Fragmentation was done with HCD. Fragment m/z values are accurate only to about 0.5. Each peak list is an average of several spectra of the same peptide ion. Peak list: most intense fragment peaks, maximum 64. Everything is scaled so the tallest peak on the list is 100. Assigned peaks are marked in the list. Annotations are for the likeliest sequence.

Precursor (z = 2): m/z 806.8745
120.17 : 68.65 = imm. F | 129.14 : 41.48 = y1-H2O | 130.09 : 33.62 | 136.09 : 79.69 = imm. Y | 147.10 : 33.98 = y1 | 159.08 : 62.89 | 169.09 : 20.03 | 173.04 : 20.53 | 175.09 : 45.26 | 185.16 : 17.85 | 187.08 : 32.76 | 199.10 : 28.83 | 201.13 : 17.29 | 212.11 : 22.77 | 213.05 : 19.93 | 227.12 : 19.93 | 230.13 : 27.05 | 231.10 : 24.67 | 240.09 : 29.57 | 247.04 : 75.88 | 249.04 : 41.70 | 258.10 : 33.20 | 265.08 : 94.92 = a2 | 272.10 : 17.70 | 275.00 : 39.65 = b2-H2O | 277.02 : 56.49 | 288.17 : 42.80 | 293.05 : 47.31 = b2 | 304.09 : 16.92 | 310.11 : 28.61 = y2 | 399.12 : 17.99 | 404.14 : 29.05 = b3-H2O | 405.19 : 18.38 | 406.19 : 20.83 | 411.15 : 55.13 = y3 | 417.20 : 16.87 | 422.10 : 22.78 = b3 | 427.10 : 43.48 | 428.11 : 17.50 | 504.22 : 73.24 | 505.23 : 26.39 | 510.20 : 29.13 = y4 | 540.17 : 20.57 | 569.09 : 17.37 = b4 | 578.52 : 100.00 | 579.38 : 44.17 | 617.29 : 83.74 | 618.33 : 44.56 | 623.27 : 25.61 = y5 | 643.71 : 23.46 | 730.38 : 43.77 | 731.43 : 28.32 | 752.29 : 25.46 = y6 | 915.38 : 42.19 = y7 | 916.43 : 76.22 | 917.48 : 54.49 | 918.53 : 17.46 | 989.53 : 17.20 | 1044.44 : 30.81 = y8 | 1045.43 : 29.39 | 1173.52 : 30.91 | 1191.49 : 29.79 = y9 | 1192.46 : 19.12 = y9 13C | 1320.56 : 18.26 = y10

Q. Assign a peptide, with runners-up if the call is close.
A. EYEFEYELVTYK, probability 99%

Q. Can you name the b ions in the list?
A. b2, b3 and b4.

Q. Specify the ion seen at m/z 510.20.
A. You are looking at y4 at m/z 510.20, which corresponds to the last 4 residues (VTYK), charge 1+.